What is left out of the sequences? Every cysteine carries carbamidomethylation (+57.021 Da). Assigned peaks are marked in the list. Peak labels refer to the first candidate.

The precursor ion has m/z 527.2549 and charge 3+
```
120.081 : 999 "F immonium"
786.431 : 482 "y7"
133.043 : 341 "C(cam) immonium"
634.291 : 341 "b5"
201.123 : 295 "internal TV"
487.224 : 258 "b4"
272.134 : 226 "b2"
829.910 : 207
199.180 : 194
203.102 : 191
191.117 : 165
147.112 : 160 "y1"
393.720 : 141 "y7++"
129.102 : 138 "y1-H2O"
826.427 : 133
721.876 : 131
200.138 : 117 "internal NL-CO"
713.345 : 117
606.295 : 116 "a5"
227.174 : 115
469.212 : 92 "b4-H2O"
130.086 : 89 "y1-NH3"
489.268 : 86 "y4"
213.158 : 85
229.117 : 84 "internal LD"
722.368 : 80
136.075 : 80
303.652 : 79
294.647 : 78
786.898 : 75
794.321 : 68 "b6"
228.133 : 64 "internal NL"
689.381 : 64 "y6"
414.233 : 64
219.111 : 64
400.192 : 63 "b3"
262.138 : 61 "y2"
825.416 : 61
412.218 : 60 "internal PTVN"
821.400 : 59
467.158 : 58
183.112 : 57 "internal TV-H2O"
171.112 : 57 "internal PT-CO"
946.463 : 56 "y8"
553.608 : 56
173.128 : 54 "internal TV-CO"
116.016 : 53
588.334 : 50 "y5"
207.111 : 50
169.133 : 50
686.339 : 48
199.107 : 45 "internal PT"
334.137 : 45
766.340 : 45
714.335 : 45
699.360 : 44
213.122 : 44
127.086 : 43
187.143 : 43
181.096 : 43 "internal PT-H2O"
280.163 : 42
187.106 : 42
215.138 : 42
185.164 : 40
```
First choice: RN[+0.9840]QSFCPTVNLDK
How sure: 95%
Molecular formula: C66H106N20O23S; Theoretical neutral mass: 1578.7460 Da; Matched intensity: 63%; Backbone bonds with an ion: 10 of 12; From protein: Large ribosomal subunit protein uL15 (RPL27A, P46776); Protein's organism: Homo sapiens; Neutral mass: 1578.743 Da; Residues whose order the peaks leave open: R1-N2, N10-L11

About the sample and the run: Source species: Homo sapiens. Conditions of this sample: material: colorectal tissue, microdissected cells (FFPE); clinical group: normal mucosa. The protease here was trypsin. These are HCD spectra.